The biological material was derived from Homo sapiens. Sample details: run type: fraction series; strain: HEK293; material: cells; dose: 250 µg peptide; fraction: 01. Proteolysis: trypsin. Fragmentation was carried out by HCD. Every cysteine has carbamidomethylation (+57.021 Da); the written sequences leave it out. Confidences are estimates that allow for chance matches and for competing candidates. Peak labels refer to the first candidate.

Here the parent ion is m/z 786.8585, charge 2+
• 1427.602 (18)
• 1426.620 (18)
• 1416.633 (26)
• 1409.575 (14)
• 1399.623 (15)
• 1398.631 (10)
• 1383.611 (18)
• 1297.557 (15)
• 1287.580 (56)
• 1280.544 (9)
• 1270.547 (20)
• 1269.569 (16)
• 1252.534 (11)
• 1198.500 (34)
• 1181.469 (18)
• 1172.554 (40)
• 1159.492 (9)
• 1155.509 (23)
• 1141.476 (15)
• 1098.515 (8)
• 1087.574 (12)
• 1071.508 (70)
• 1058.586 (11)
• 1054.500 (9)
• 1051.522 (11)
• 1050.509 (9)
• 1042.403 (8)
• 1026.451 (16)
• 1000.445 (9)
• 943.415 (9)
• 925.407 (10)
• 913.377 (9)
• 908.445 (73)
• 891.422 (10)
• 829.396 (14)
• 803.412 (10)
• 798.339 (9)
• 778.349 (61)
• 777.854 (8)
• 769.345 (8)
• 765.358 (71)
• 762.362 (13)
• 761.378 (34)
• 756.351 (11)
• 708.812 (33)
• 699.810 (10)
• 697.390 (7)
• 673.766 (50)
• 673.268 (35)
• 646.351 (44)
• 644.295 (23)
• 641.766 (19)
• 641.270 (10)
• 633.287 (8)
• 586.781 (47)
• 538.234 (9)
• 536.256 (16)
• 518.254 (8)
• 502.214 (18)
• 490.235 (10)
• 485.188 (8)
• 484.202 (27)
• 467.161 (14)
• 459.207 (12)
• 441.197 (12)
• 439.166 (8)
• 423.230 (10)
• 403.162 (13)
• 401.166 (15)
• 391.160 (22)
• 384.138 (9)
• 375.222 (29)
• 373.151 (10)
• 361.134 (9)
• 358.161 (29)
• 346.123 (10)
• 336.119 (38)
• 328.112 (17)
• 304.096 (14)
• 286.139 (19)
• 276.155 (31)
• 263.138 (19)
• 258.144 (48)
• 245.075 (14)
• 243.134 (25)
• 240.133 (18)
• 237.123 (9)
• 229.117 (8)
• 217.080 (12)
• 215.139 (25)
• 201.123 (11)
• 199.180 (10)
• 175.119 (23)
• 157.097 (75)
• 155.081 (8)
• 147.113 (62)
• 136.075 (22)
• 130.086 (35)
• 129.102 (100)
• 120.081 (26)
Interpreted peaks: immonium F 120.081; a1 129.102; y1-NH3 130.086; immonium Y 136.075; y1 147.113; b1 157.097; internal VE-CO 201.123; internal DT 217.080; internal VE 229.117; internal ED 245.075; a2 258.144; y2 276.155; b2 286.139; internal EDT-H2O 328.112; internal EDT 346.123; y3 375.222; b3 401.166; b4-H2O 484.202; b4 502.214; y8^2+ 536.256; y9^2+ 586.781; y10^2+ 644.295; y5 646.351; y11-H2O^2+ 699.810; y11^2+ 708.812; y6 761.378; precursor-H2O^2+ 777.854; precursor-NH3^2+ 778.349; y7-NH3 891.422; y7 908.445; y8 1071.508; y9 1172.554; b9-NH3 1181.469; b9 1198.500; y10-H2O 1269.569; y10-NH3 1270.547; b10-NH3 1280.544; y10 1287.580; b10 1297.557; b11-NH3 1409.575; y11 1416.633; b11 1426.620
Call: [Carbamyl]-LEDTYFDRDVEK (confidence 99%)
PTMs: carbamylation on the N-terminus | Molecular formula: C68H101N17O26 | Intensity explained: 59% | Organism: Homo sapiens | Precursor neutral mass: 1571.702 Da | Order taken from the database: R8-D9